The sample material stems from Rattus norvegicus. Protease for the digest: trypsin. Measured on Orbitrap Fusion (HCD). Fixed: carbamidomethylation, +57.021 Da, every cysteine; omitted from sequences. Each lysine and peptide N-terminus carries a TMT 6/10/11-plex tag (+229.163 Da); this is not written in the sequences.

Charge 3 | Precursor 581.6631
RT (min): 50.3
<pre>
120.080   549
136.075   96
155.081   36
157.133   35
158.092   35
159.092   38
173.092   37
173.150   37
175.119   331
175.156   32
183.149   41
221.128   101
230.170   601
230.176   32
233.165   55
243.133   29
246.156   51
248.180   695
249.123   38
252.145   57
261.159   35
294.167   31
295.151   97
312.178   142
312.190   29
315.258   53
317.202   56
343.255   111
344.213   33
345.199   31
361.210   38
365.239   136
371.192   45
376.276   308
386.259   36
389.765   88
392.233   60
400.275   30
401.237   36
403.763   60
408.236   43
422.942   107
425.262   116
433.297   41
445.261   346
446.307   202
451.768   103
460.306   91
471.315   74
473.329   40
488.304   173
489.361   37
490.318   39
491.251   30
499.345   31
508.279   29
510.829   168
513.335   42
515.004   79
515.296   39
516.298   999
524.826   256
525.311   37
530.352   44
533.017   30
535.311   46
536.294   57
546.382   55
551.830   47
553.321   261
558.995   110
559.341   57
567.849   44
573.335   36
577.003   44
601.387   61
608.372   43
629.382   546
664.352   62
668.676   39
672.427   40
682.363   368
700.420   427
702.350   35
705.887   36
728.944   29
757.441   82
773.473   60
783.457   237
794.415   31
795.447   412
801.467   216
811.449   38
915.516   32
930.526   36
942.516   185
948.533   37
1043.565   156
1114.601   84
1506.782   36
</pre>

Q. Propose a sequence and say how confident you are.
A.
1) SQALATFLEQLHR: 0.99

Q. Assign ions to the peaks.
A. 516.30 is b3 | 230.17 is cleaved tag | 120.08 is F immonium | 629.38 is b4 | 700.42 is b5 | 795.45 is y6 | 682.36 is y5 | 445.26 is b2 | 175.12 is y1 | 553.32 is y4 | 783.46 is b6-H2O | 801.47 is b6 | 942.52 is y7 | 488.30 is a3 | 1043.57 is y8 | 312.18 is y2 | 425.26 is y3 | 221.13 is internal TF-CO | 295.15 is y2-NH3 | 1114.60 is y9 | 664.35 is y5-H2O | 601.39 is a4 | 773.47 is a6 | 536.29 is y4-NH3 | 317.20 is b1 | 233.17 is internal FL-CO | 535.31 is y4-H2O | 371.19 is internal LEQ | 408.24 is y3-NH3 | 672.43 is a5 | 249.12 is internal TF | 173.09 is internal AT | 948.53 is b7 | 930.53 is b7-H2O | 155.08 is internal AT-H2O | 158.09 is y1-NH3 | 261.16 is internal FL | 294.17 is y2-H2O | 491.25 is internal TFLE | 243.13 is internal LE